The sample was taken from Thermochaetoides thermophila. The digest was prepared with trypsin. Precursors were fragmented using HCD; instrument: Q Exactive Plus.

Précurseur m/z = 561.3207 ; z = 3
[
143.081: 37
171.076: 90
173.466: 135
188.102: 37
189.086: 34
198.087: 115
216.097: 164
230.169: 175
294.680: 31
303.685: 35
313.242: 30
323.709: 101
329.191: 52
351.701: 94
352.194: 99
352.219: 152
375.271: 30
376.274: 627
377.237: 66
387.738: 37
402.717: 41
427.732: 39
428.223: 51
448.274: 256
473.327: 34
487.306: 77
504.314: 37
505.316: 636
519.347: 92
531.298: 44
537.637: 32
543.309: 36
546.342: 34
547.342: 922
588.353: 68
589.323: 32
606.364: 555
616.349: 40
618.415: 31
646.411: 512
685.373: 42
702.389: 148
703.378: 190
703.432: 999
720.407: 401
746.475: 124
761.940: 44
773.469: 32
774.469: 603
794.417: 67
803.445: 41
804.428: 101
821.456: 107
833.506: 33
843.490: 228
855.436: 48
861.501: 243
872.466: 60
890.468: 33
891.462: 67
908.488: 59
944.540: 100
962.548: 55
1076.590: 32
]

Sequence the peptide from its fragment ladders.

With m/z 561.3207 and charge 3+, the precursor has a neutral mass of 1680.940 Da.

Here is the y series, read from the C-terminus and starting from water plus a proton (19.018):
y1 376.274: +357.256 = K(+229.16)
y2 505.316: +129.042 = E
y3 606.364: +101.048 = T
y4 720.407: +114.043 = N
y5 821.456: +101.049 = T
y6 908.488: +87.032 = S
Last y -> MH+ (whole peptide): 773.46 = a gap that this step does not resolve

b series from the N-terminal end, starting value H+ (1.007):
b1 377.237: +376.230 = F with the terminal +229.16
b2 448.274: +71.037 = A
b3 547.342: +99.068 = V
b4 646.411: +99.069 = V
b5 703.432: +57.021 = G
b6 774.469: +71.037 = A
b7 861.501: +87.032 = S
b8 962.548: +101.047 = T
b9 1076.590: +114.042 = N
Spacing between the final b ion and MH+ minus water: 587.35 = a gap that this step does not resolve

The matched sequence, [+229.1629]-FAVVGASTNTEK[+229.1629], has a theoretical mass of 1680.945 Da.

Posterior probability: 99%
Fragment matches:
b5	703.432
b3	547.342
y2	505.316
y1	376.274
b6	774.469
y3	606.364
b4	646.411
y4	720.407
b2	448.274
b7	861.501
b7-H2O	843.490
y4-NH3	703.378
cleaved tag	230.169
internal TN	216.097
y4-H2O	702.389
a6	746.475
internal TN-H2O	198.087
y5	821.456
y5-NH3	804.428
b8-H2O	944.540
y4-NH3^2	352.194
y4-H2O^2	351.701
a3	519.347
internal ST-H2O	171.076
y2-H2O	487.306
y3-H2O	588.353
y6-NH3	891.462
b1	377.237
y6	908.488
b8	962.548
y5-NH3^2	402.717
y5-H2O	803.445
internal TN-CO	188.102
y3^2	303.685
internal ST	189.086
y6-H2O	890.468
a7	833.506
b9	1076.590
y3-H2O^2	294.680
a4	618.415